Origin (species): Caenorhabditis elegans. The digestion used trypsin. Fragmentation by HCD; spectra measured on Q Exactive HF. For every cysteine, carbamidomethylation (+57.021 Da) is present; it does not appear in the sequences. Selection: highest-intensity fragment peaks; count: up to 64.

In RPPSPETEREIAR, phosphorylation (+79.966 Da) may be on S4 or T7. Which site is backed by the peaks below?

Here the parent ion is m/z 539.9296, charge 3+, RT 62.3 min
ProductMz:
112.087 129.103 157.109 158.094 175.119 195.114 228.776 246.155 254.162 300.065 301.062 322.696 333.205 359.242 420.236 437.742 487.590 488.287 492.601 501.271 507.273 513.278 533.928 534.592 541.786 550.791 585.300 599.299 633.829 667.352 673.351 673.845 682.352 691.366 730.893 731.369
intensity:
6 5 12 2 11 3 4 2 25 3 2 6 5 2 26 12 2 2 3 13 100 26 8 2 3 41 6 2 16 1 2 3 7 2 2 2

The signal assigned to y7 2+ at 437.742 and y9 2+ at 550.791 is compatible with S4 and not with T7. The modification sits at S4, so the peptide is RPPS[+79.9663]PETEREIAR.

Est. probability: 99%
Matched peaks:
175.12: y1
246.16: y2
359.24: y3
488.29: y4
322.70: y5 2+
437.74: y7 2+
550.79: y9 2+
254.16: b2
157.11: y1-H2O
158.09: y1-NH3
541.79: y9-H2O 2+
585.30: y10-H3PO4 2+
633.83: y11-H3PO4 2+
682.35: y12-H3PO4 2+
333.21: b3-H2O
420.24: b4-H3PO4
673.35: b12-H3PO4 2+
507.27: prec-H3PO4 3+
533.93: prec-H2O 3+
195.11: int. PP
112.09: imm. R-NH3